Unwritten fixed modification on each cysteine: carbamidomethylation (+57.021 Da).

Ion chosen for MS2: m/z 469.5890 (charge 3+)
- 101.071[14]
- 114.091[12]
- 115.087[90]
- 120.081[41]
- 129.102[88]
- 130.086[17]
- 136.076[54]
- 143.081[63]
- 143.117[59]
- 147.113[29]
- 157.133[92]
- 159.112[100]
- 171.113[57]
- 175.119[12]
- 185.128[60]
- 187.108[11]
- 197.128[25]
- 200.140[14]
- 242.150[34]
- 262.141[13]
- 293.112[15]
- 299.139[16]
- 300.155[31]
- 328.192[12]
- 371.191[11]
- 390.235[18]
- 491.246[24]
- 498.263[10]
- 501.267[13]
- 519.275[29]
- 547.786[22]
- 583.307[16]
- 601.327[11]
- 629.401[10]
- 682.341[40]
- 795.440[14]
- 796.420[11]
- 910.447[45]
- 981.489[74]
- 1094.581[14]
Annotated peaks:
y1 +K 147.113
y2 +D 262.141
y3 +K 390.235
y4 +E 519.275
y5 +Y 682.341
y7 +DL 910.447
y8 +A 981.489
y8++ 491.246
y9 +L 1094.581
y9++ 547.786
y10++ +A 583.307
b2 +AA 143.081
b3 +V 242.150
y1-H2O 129.102
y1-NH3 130.086
y3-NH3++ 187.108
y4-H2O 501.267
a2 115.087
AV-CO internal 143.117
AL-CO internal 157.133
AV internal 171.113
AL internal 185.128
YE internal 293.112
LAD internal 300.155
ALAD internal 371.191
immonium Y 136.076
First choice: AAVALADLYEKDK
Reliability: 99%
Formula: C63H103N15O21 | Theoretical neutral mass: 1405.7453 Da | Precursor error: -0.1 ppm | Backbone bonds with an ion: 10 of 12 | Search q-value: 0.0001 | Taxon: Aspergillus brasiliensis | Order taken from the database: D7-L8

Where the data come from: Organism of origin: Aspergillus brasiliensis CBS 101740. The sample: strain: CBS 101740; material: conidia; treatment: pulsed light; dose: 1.24 J/cm2. The peptides come from proteins digested with trypsin. The measurements were made on Q Exactive HF.